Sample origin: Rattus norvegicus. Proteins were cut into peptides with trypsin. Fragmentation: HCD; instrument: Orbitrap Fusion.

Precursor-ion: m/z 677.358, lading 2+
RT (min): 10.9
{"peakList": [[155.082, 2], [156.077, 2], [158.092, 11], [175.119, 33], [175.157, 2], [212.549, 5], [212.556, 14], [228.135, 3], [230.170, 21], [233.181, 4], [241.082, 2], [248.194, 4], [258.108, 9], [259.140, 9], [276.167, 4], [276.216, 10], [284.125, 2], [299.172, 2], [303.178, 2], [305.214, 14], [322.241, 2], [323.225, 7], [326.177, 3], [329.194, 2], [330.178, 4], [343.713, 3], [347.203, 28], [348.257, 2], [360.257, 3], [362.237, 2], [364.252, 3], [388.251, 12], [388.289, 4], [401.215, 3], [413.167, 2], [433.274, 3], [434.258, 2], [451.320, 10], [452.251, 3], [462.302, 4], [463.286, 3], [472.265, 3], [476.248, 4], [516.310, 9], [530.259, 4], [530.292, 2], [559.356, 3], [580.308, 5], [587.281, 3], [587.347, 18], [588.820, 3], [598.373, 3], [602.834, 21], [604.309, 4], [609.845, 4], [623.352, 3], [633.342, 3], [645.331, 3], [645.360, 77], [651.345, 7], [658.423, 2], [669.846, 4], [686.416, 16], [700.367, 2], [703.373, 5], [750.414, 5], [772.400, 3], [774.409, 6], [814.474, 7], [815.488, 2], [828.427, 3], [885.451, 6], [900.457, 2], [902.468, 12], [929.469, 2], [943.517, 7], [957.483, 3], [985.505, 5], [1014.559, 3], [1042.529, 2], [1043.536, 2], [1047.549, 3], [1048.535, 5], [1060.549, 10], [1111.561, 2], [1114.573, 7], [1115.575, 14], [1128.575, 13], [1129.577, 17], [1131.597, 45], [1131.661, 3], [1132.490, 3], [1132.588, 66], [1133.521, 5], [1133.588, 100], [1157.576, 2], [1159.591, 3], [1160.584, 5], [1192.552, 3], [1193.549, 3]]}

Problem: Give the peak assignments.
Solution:
175.119,y1
276.167,y2
347.203,y3
476.248,y4
604.309,y5
703.373,y6
774.409,y7
902.468,y8
452.251,b1
580.308,b2
651.345,b3
750.414,b4
158.092,y1-NH3
259.140,y2-NH3
329.194,y3-H2O
330.178,y3-NH3
587.281,y5-NH3
885.451,y8-NH3
516.310,b2-CH4SO
587.347,b3-CH4SO
686.416,b4-CH4SO
814.474,b5-CH4SO
943.517,b6-CH4SO
1014.559,b7-CH4SO
1060.549,b7-H2O
623.352,a3
645.360,prec-CH4SO(2+)
305.214,intact tag

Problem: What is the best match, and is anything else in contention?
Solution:
1. [TMTpro]-M[Oxidation]QAVQEATR (99%)

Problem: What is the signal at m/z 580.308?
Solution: The identity of the m/z 580.308 peak is b2: the first 2 residues (MQ), charge 1+.

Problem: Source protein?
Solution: Plectin (Plec, P30427), residues 2456 to 2464.

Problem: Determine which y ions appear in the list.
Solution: y1, y2, y3, y4, y5, y6, y7 and y8.

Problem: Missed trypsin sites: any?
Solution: No, none.